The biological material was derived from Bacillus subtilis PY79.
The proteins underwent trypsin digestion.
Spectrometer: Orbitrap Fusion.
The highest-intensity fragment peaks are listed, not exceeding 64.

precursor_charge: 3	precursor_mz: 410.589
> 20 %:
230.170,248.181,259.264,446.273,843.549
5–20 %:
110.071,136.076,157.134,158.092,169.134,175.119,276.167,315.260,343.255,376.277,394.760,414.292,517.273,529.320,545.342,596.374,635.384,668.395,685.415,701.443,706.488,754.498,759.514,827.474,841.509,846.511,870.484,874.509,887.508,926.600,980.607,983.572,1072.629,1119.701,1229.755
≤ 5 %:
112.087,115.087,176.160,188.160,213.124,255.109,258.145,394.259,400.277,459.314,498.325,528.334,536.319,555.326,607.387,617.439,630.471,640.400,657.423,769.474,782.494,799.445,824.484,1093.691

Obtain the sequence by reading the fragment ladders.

The precursor has m/z 410.589 and charge 3+, which gives a neutral mass of 1228.745 Da.

Series: y; read from: C-terminus; start: water plus a proton (19.018):
y1 175.119: +156.101 = R
y2 276.167: +101.048 = T
y4 446.273: +170.106 = a gap that fits A + V, or G + L/I (order open)
y5 545.342: +99.069 = V
y6 701.443: +156.101 = R
y(n) 887.508: +186.065 = a gap that fits W, or A + D, or E + G (order open)
From the last y ion to the whole peptide (MH+): 342.24 = L/I with the terminal +229.16

b series from the N-terminal end, starting value H+ (1.007):
b1 343.255: +342.248 = L/I with the terminal +229.16
b2 414.292: +71.037 = A
b3 529.320: +115.028 = D
b4 685.415: +156.095 = R
b(n) 841.509: +156.094 = a gap that fits R, or G + V (order open)
How far from the last b ion to MH+ minus water? 370.23 = unidentified residues

The complement of y 446.273 lies 57.02 from b 841.509: G
The complement of y 276.167 lies 113.08 from b 841.509: L/I

The matched peptide is (tmt)-IADRVGITR, calculated mass 1228.745 Da. The mass differences alone cannot distinguish L from I.

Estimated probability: 0.99
Annotation: 230.17 (intact tag); 446.27 (y4); 175.12 (y1); 529.32 (b3); 1229.76 (parent); 701.44 (y6); 870.48 (y8-NH3); 545.34 (y5); 685.42 (b4); 315.26 (a1); 343.26 (b1); 841.51 (b6); 668.40 (b4-NH3); 414.29 (b2); 887.51 (y8); 158.09 (y1-NH3); 276.17 (y2); 112.09 (R-NH3 immonium); 799.45 (y7-NH3); 824.48 (b6-NH3); 657.42 (a4)